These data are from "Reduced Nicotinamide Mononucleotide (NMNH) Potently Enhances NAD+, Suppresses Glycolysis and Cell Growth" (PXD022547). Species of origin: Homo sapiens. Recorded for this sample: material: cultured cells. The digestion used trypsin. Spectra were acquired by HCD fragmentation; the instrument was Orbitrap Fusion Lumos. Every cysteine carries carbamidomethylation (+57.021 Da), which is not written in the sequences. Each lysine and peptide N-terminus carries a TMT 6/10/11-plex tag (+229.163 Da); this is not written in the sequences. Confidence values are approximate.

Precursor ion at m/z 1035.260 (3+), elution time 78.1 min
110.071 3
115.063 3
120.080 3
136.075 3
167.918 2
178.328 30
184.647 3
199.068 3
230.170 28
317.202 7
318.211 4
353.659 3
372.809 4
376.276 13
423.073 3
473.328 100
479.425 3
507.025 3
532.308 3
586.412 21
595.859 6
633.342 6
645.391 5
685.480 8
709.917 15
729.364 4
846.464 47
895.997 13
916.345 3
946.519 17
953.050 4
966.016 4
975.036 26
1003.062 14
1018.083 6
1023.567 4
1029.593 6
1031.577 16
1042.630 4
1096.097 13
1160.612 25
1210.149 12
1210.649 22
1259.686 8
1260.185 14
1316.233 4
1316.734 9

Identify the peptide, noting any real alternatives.
SGSATLSKVEGTDVTGIEEVVIPK (confidence 99%)

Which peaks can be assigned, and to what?
230.170 -> cleaved tag, 317.202 -> b1, 376.276 -> y1, 473.328 -> y2, 586.412 -> y3, 595.859 -> b8^2, 633.342 -> b5, 645.391 -> b9^2, 685.480 -> y4, 709.917 -> b10^2, 846.464 -> b13^2, 895.997 -> b14^2, 946.519 -> b15^2, 975.036 -> b16^2, 1029.593 -> p-NH3^3, 1031.577 -> b17^2, 1042.630 -> y7, 1096.097 -> b18^2, 1160.612 -> b19^2, 1210.149 -> b20^2, 1210.649 -> b20^2+i, 1259.686 -> b21^2, 1260.185 -> b21^2+i, 1316.233 -> b22^2, 1316.734 -> b22^2+i

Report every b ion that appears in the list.
b1, b5, b8, b9, b10, b13, b14, b15, b16, b17, b18, b19, b20, b21 and b22.

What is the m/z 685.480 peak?
mz=685.480; ion=y4; description=the last 4 residues (VIPK), charge 1+

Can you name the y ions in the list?
y1, y2, y3, y4 and y7.